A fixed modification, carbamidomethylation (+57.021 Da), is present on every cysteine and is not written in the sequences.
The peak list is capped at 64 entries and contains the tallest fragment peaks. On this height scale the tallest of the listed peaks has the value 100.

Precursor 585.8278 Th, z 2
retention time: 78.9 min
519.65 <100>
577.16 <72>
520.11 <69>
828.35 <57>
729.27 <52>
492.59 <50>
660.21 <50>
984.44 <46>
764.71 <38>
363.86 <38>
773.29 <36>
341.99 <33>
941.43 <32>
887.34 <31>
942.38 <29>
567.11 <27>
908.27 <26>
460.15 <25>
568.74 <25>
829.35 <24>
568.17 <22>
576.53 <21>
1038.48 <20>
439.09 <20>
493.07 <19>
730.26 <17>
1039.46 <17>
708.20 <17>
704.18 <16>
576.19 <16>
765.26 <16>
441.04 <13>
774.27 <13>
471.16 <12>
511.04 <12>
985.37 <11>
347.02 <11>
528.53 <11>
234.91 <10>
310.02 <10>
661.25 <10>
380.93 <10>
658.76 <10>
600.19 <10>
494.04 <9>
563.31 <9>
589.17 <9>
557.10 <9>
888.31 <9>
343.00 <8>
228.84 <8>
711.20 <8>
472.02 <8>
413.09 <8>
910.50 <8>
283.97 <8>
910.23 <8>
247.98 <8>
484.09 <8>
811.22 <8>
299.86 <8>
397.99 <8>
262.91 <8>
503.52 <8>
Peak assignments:
247.98 → y2
283.97 → b2
347.02 → y3
380.93 → b3-17
397.99 → b3
460.15 → y4
492.59 → y9(2+)
493.07 → b4-18
511.04 → b4
577.16 → parent-18(2+)
589.17 → y5
660.21 → y6
661.25 → y6 M+1
711.20 → b6
773.29 → y7
774.27 → y7 M+1
887.34 → y8
888.31 → y8 M+1
984.44 → y9
985.37 → y9 M+1
Rank 1: WPNIAEIVTK - 0.99
Mods: none; Elemental formula: C55H87N13O15; Monoisotopic mass: 1169.6445 Da; Intensity explained: 33%; Bonds covered: 8 of 9; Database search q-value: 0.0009; Protein: Maleylacetoacetate isomerase (maiA, A0A7Y2R9E4); Protein positions: 186-195; Precursor neutral mass: 1169.641 Da; Residues whose order the peaks leave open: T9-K10

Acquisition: Taxon: Rhizobium cf. leguminosarum. Whole-cell lysates in SDS buffer, acetone precipitation, urea/thiourea resuspension, TCEP reduction, chloroacetamide alkylation, overnight trypsin digestion, C18 StageTip cleanup; label-free DDA on LTQ Orbitrap Elite. Experimental condition: material: whole cell lysate; treatment: sulfoquinovose. Protein cleavage by trypsin. Fragmentation: CID; instrument: LTQ Orbitrap Elite. The fragment scans are low resolution (about ±0.5 m/z).